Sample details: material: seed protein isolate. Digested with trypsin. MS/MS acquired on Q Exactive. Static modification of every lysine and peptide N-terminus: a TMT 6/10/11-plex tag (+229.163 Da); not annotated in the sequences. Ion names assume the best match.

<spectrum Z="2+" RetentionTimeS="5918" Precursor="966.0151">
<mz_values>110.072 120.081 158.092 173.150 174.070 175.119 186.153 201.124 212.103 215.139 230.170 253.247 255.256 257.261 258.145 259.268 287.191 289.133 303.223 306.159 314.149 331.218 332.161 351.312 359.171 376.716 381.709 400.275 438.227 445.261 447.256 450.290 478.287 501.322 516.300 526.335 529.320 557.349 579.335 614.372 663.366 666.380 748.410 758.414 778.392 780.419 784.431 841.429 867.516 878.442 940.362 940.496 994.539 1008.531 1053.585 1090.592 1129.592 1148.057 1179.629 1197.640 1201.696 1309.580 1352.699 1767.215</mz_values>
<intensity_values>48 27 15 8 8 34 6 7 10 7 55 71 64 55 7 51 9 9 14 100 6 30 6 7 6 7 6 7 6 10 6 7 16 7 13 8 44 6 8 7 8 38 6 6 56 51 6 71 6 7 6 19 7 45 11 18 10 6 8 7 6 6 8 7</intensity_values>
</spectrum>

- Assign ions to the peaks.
  F immonium (120.081) | y1-NH3 (158.092) | y1 (175.119) | tag ion (230.170) | int. ISG (258.145) | y2-NH3 (289.133) | a1 (303.223) | y2 (306.159) | b1 (331.218) | a2 (450.290) | b2 (478.287) | b3 (579.335) | b5 (841.429) | y8 (878.442) | b6 (940.496) | b7 (1053.585) | y10 (1090.592) | b9-H2O (1179.629) | b9 (1197.640) | y12 (1352.699)

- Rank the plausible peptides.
  TFTFDVISGILSDMR
Conf.: near certain, 99%

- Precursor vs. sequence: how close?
  theoretical_mz=966.0109; error=+4.3 ppm.

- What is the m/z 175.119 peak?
  That peak, m/z 175.119, is y1: the last residue (R), charge 1+.

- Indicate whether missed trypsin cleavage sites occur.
  No, none.